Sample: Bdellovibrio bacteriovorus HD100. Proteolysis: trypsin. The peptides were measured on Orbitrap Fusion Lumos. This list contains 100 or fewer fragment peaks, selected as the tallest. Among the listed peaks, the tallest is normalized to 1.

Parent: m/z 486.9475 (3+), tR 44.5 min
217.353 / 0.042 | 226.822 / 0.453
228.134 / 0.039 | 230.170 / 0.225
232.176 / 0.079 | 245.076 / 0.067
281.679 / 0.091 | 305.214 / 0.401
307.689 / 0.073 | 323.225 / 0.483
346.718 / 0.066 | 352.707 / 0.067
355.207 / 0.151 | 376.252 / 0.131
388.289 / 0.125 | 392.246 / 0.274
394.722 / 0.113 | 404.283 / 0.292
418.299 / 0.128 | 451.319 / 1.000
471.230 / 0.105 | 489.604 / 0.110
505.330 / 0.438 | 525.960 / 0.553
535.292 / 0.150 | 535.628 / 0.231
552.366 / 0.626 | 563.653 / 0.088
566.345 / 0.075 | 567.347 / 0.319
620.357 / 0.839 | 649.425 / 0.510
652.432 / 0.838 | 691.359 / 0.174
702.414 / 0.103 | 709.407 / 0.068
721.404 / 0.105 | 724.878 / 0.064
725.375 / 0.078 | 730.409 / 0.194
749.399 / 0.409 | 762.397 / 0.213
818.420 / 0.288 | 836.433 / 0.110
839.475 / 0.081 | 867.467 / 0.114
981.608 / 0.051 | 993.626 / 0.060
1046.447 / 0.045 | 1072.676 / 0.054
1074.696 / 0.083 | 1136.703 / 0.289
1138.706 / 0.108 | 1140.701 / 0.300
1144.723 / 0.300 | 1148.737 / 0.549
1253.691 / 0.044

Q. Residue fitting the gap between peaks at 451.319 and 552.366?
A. The residue matching the gap of 101.047 is threonine (T), residue mass 101.048.

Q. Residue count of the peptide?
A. Number of residues: 8.

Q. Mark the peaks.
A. 305.214 [intact tag], 346.718 [y4-H2O++], 392.246 [b1+], 451.319 [y1+], 505.330 [b2+], 552.366 [y2+], 620.357 [b3+], 721.404 [a4+], 749.399 [b4+], 818.420 [b5-H2O+], 836.433 [b5+], 839.475 [y5+]

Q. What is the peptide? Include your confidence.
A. (+304.21)-SLDESATK(+304.21)
Estimated probability: 99%

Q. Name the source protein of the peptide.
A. diguanylate cyclase (Bd3125, Q6MIM9), residues 458 to 465.

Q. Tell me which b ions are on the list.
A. b1, b2, b3, b4 and b5.